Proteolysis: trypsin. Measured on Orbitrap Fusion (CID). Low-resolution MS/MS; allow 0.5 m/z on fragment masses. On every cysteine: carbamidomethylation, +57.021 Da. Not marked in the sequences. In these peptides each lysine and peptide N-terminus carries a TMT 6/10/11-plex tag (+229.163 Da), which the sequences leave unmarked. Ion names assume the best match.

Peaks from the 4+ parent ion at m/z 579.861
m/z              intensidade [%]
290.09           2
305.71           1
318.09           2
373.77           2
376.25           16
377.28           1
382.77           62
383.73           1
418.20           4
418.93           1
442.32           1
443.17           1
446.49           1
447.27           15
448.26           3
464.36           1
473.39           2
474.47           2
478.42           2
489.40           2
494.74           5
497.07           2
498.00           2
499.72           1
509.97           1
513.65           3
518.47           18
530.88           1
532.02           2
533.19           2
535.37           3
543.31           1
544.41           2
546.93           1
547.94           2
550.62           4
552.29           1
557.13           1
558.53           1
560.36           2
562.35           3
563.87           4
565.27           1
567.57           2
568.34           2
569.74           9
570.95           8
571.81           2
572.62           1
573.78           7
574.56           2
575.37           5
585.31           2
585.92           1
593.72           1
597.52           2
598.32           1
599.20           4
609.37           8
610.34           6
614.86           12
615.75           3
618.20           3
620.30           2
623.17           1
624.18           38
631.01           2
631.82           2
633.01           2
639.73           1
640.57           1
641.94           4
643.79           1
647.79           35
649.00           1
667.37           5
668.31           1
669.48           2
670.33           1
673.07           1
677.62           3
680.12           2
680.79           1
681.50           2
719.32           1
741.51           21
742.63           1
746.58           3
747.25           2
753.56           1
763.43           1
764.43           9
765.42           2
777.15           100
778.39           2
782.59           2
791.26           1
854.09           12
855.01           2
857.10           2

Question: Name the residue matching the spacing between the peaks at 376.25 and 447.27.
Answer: Taking the difference yields 71.02, in agreement with alanine (A), residue mass 71.04.

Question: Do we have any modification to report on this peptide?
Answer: The answer is no.

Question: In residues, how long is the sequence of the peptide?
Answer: 18 amino acid residues.

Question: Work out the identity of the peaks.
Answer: 376.25 [y1 +K], 447.27 [y2 +A], 667.37 [y4 +GY], 764.43 [y5 +P], 382.77 [y5(2+)], 624.18 [y10(2+)], 641.94 [b10(2+)], 677.62 [b11(2+) +A], 741.51 [b12(2+) +Q], 777.15 [b13(2+) +A], 854.09 [b15(2+) +PG], 614.86 [y10-18(2+)], 535.37 [b3-18], 377.28 [y1 13C], 448.26 [y2 13C], 668.31 [y4 13C], 765.42 [y5 13C]

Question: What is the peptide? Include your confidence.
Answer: LLPPGIHIVIAQAPGYAK - very strong

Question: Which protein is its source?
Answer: Carboxypeptidase Z (CPZ, Q66K79), residues 543 to 560.

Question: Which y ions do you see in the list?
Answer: y1, y2, y4, y5 and y10.

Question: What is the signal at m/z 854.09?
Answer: That's b15(2+) at m/z 854.09, in other words the first 15 residues (LLPPGIHIVIAQAPG), charge 2+.